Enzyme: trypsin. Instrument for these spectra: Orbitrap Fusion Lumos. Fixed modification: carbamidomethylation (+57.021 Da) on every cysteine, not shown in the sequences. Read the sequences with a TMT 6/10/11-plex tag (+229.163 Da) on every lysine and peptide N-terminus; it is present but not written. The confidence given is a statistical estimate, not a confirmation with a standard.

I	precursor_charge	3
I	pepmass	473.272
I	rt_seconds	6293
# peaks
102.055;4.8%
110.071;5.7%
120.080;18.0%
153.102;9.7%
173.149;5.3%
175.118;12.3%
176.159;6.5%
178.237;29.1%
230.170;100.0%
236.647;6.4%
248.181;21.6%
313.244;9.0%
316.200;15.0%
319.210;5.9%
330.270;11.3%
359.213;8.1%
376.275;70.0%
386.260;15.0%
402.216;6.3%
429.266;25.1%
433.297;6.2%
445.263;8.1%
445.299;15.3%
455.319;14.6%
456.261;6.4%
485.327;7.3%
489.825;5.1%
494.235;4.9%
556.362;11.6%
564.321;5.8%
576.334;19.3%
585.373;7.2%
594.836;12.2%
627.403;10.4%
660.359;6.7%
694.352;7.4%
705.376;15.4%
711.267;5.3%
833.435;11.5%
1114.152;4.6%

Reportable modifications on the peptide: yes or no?
No modification to report.

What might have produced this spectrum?
AGAFEQLPSLR - 99%

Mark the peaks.
102.055 [imm E], 120.080 [imm F], 175.118 [y1], 230.170 [intact tag], 236.647 [y4 2+], 429.266 [b3], 576.334 [b4], 585.373 [y5], 705.376 [b5], 833.435 [b6]

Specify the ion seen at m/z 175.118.
That's y1 at m/z 175.118, in other words the last residue (R), charge 1+.

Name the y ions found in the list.
y1, y4 and y5.